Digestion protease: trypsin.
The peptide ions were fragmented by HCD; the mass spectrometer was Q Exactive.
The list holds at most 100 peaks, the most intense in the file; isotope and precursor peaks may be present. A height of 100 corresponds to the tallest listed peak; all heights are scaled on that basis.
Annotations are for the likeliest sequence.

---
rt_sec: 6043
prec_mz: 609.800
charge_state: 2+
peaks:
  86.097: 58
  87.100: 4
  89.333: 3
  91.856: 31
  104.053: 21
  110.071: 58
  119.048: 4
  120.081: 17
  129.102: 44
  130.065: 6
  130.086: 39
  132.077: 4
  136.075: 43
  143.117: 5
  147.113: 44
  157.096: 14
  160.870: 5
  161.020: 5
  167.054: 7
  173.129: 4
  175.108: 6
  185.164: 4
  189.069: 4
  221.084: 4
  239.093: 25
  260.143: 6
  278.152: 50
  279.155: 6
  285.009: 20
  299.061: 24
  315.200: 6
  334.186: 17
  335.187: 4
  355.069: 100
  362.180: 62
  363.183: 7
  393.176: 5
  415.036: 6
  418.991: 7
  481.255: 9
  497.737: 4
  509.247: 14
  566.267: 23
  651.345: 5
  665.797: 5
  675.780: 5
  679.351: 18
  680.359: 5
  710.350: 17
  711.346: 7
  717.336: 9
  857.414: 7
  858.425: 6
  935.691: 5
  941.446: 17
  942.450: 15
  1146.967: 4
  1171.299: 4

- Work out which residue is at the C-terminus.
  It is lysine (K).

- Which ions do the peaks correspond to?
  L/I immonium = 86.097 | L/I immonium isotope = 87.100 | M immonium = 104.053 | H immonium = 110.071 | F immonium = 120.081 | y1-H2O = 129.102 | y1-NH3 = 130.086 | y1 = 147.113 | y2 = 278.152 | y2 isotope = 279.155 | a3 = 334.186 | a3 isotope = 335.187 | b3 = 362.180 | b3 isotope = 363.183 | y3 = 393.176 | a4 = 481.255 | y8++ = 497.737 | b4 = 509.247 | b5 = 566.267 | b6 = 679.351 | b6 isotope = 680.359 | y6 = 710.350 | y7 = 857.414 | b8 = 941.446 | b8 isotope = 942.450

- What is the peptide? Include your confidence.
  (-17.03)-QLHFGLFDMK [99%]

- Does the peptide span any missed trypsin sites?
  No.

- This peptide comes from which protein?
  Saccharolysin (PRD1, P25375), residues 583 to 592.

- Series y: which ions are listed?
  y1, y2, y3, y6, y7 and y8.

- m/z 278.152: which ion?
  m/z 278.152 is identified as y2, representing the last 2 residues (MK), charge 1+.